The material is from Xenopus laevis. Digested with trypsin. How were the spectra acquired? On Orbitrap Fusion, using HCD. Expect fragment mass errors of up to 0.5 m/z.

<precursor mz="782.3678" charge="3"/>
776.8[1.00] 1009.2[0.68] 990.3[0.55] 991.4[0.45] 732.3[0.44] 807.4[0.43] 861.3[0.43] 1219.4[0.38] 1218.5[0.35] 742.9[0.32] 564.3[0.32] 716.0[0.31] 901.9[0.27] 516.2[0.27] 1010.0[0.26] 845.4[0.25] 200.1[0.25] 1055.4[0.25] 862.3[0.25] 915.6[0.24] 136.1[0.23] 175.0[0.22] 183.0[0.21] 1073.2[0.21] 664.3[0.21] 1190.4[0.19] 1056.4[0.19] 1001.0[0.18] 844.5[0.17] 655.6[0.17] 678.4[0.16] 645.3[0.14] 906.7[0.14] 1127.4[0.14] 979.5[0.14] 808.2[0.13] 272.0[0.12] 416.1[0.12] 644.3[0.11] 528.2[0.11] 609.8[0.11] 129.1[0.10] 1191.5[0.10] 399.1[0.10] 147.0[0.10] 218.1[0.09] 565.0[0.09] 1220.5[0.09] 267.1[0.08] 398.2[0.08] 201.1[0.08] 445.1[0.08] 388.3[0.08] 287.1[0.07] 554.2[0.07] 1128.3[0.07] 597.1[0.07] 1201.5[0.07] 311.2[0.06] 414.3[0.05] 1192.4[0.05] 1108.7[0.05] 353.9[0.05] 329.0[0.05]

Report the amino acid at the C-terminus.
R = arginine.

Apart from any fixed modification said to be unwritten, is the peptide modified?
Yes (acetylation on the N-terminus).

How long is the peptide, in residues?
20 residues.

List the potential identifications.
[Acetyl]-SAQSQIRQNYHEESEAGVNR (prob. 99%)

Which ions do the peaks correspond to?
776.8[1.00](unassigned) 1009.2[0.68](y17^2+) 990.3[0.55](y9) 991.4[0.45](unassigned) 732.3[0.44](y7) 807.4[0.43](b13^2+) 861.3[0.43](y8) 1219.4[0.38](unassigned) 1218.5[0.35](b10) 742.9[0.32](b12^2+) 564.3[0.32](y10^2+) 716.0[0.31](y18^3+) 901.9[0.27](y15^2+) 516.2[0.27](y5) 1010.0[0.26](unassigned) 845.4[0.25](y14^2+) 200.1[0.25](unassigned) 1055.4[0.25](b9) 862.3[0.25](y8 M+1) 915.6[0.24](b15^2+) 136.1[0.23](immonium Y) 175.0[0.22](y1) 183.0[0.21](b2-H2O) 1073.2[0.21](y18^2+) 664.3[0.21](unassigned) 1190.4[0.19](unassigned) 1056.4[0.19](b9 M+1) 1001.0[0.18](unassigned) 844.5[0.17](unassigned) 655.6[0.17](unassigned) 678.4[0.16](b11^2+) 645.3[0.14](y6) 906.7[0.14](unassigned) 1127.4[0.14](y10) 979.5[0.14](b17^2+) 808.2[0.13](unassigned) 272.0[0.12](unassigned) 416.1[0.12](b4) 644.3[0.11](unassigned) 528.2[0.11](b9^2+) 609.8[0.11](b10^2+) 129.1[0.10](unassigned) 1191.5[0.10](unassigned) 399.1[0.10](b4-NH3) 147.0[0.10](unassigned) 218.1[0.09](unassigned) 565.0[0.09](unassigned) 1220.5[0.09](unassigned) 267.1[0.08](unassigned) 398.2[0.08](unassigned) 201.1[0.08](unassigned) 445.1[0.08](y4) 388.3[0.08](unassigned) 287.1[0.07](unassigned) 554.2[0.07](unassigned) 1128.3[0.07](y10 M+1) 597.1[0.07](unassigned) 1201.5[0.07](b10-NH3) 311.2[0.06](unassigned) 414.3[0.05](unassigned) 1192.4[0.05](unassigned) 1108.7[0.05](y19^2+) 353.9[0.05](unassigned) 329.0[0.05](b3)

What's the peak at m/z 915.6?
For m/z 915.6, the assignment is b15^2+: the first 15 residues (SAQSQIRQNYHEESE), charge 2+.

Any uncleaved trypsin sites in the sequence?
1, on the C-terminal side of R7.

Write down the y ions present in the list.
y1, y4, y5, y6, y7, y8, y9, y10, y14, y15, y17, y18 and y19.